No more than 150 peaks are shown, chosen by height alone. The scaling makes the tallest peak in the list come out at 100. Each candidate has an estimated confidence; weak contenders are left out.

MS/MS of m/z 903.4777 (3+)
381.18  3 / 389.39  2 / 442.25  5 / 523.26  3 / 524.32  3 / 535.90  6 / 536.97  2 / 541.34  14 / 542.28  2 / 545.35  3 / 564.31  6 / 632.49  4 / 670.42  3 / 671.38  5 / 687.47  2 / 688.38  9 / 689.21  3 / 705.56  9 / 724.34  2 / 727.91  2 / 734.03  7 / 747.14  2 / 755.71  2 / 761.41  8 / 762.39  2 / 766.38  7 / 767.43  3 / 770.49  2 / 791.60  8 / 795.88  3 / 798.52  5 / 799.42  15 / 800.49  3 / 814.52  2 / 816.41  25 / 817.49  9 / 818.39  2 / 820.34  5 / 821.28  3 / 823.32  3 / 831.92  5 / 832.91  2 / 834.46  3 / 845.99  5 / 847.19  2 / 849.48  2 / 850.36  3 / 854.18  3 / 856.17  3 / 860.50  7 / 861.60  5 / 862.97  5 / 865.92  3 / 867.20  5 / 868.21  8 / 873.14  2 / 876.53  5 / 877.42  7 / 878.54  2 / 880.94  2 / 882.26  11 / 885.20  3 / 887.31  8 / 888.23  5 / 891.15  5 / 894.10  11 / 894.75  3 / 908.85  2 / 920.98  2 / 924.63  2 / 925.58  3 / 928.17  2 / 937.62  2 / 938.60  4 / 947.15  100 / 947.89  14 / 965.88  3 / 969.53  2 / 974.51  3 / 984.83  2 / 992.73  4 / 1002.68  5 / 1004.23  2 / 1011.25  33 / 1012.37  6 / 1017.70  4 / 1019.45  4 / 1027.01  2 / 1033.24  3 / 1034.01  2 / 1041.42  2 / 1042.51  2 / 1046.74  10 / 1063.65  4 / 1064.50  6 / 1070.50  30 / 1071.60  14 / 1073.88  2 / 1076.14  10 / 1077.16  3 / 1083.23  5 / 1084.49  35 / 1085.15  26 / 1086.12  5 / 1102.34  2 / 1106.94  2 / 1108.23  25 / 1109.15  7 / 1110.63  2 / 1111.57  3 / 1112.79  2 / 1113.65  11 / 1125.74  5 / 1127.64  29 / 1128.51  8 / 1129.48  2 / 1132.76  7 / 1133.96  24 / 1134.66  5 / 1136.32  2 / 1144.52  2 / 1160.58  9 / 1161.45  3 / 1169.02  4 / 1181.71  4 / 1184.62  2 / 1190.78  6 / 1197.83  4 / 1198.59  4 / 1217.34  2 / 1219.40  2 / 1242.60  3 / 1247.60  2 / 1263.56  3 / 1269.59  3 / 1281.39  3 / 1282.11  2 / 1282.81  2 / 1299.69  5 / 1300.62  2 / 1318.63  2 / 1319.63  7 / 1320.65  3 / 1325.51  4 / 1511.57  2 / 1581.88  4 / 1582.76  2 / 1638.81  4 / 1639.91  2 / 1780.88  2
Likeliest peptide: NTLLVFQPAEEGPGGAGPIVESGVLEK (prob. 99%)
Chemical formula: C121H194N30O40 | Theoretical neutral mass: 2707.4069 Da | Backbone bonds with an ion: 16 of 26 | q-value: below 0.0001
Labelled peaks:
- 545.35: y5+
- 761.41: y7+
- 860.50: y8+
- 1070.50: y10+
- 1127.64: y11+
- 1198.59: y12+
- 705.56: y15++
- 734.03: y16++
- 862.97: y18++
- 947.15: y20++
- 1011.25: y21++
- 1084.49: y22++
- 1133.96: y23++
- 442.25: b4+
- 541.34: b5+
- 688.38: b6+
- 816.41: b7+
- 1113.65: b10+
- 1242.60: b11+
- 1299.69: b12+
- 1581.88: b16+
- 791.60: b16++
- 1638.81: b17+
- 868.21: b18++
- 1160.58: b24++
- 1110.63: y11-NH3+
- 524.32: b5-NH3+
- 670.42: b6-H2O+
- 671.38: b6-NH3+
- 799.42: b7-NH3+
- 542.28: b5+ M+1
- 689.21: b6+ M+1
- 762.39: y7+ M+1
- 800.49: b7-NH3+ M+1
- 817.49: b7+ M+1
- 1071.60: y10+ M+1
- 1128.51: y11+ M+1
- 1300.62: b12+ M+1
- 1582.76: b16+ M+1
- 1639.91: b17+ M+1

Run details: Organism of origin: Eubacterium limosum. Experimental condition: strain: ATCC 8486; genome: CP019962.1; material: cells; treatment: gamma-butyrobetaine as growth substrate; dose: 50 mM; medium: defined anaerobic low salt medium. The proteins had been digested by trypsin. Instrument = Orbitrap Fusion. The fragment scans are low resolution (about ±0.5 m/z).